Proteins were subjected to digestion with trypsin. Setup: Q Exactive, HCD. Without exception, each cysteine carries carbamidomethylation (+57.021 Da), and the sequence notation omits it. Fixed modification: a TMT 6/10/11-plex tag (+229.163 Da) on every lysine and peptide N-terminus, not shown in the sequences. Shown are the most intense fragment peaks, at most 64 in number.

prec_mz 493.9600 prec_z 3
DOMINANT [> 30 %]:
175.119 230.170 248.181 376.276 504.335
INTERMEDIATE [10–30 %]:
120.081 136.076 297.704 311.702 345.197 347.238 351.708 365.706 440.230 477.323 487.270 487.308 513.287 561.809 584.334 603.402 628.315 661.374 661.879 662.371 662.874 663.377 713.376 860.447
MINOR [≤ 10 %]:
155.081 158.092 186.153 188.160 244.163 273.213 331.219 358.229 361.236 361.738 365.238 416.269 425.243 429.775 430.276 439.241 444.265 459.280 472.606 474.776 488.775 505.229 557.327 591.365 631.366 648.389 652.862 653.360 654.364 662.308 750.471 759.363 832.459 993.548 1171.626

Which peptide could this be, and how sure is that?
TRNEFVQK - 99%

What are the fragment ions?
y1 = 376.276; y2 = 504.335; y3 = 603.402; y4 = 750.471; y6 = 993.548; b1 = 331.219; b2^2+ = 244.163; b4^2+ = 365.706; b5^2+ = 439.241; b6^2+ = 488.775; y2-NH3 = 487.308; b3-NH3 = 584.334; b4-NH3 = 713.376; b5-NH3 = 860.447; imm(F) = 120.081; intact tag = 230.170

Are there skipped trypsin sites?
The peptide has 1, after R2.

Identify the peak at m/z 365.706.
Assignment for m/z 365.706: b4^2+, i.e. the first 4 residues (TRNE), charge 2+.